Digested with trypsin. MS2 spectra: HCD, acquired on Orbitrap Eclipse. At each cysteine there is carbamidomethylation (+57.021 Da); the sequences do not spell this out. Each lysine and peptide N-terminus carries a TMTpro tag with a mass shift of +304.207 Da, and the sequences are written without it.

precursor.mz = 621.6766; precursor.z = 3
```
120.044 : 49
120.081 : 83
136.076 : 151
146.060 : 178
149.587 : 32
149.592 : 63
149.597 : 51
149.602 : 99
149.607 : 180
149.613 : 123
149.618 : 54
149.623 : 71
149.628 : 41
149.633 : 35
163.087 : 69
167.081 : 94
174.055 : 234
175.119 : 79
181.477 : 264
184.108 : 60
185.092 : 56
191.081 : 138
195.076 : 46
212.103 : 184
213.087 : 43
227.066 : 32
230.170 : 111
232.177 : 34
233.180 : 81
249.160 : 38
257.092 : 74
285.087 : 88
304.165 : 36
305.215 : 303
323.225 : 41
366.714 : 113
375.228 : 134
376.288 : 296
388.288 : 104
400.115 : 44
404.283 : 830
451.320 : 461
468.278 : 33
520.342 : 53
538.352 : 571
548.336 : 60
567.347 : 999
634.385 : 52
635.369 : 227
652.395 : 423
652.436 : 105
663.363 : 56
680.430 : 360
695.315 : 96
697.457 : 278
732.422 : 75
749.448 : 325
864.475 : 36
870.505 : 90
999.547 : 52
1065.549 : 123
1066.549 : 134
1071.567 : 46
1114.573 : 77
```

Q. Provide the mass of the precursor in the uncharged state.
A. A neutral mass of 1862.008 Da follows from (m/z − 1.00728) × 3.

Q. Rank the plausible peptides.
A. VYLW(kyn)EDPNSK - 0.90

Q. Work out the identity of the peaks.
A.
451.320 → y1
538.352 → y2
652.395 → y3
749.448 → y4
375.228 → y4^2
864.475 → y5
404.283 → b1
567.347 → b2
680.430 → b3
870.505 → b4
999.547 → b5
1114.573 → b6
520.342 → y2-H2O
634.385 → y3-H2O
635.369 → y3-NH3
732.422 → y4-NH3
366.714 → y4-NH3^2
376.288 → a1
652.436 → a3
184.108 → internal PN-CO
185.092 → internal DP-CO
212.103 → internal PN
213.087 → internal DP
304.165 → internal LW(kyn)
136.076 → imm(Y)
305.215 → cleaved tag

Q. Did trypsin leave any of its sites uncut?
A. The peptide contains none.